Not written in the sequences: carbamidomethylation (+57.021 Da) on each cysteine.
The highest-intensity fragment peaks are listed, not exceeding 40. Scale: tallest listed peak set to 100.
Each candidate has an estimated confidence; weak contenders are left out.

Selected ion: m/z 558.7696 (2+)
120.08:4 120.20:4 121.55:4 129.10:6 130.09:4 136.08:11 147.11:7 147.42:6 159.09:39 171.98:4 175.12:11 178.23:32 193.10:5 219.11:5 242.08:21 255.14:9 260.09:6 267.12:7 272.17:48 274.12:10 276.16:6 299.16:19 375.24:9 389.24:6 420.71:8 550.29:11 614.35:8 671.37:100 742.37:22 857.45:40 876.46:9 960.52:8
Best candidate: GSDWGGPALEK
Match confidence: high, 99%
Alternative assignments: none
Elemental formula: C49H73N13O17
Calculated mass: 1115.5247 Da
Matched intensity: 50%
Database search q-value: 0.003
Stretches of unproven order: G1-D3, G6-A8
Marked peaks: y1 147.11, y2 276.16, y3 389.24, y6 614.35, y7 671.37, y8 857.45, b3 260.09, y1-H2O 129.10, y1-NH3 130.09, b3-H2O 242.08, immonium W 159.09

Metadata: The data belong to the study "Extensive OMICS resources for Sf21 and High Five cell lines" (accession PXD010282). Species in the dataset: Spodoptera frugiperda and Trichoplusia ni. Recorded for this sample: strain: High Five; material: cells; extract: tryptic peptides, high pH reversed-phase prefractionated; method: MaxQuant Andromeda peak list, HCD FTMS. For digestion, trypsin was used. Fragments with a clear isotope pattern were recalculated as singly charged ions.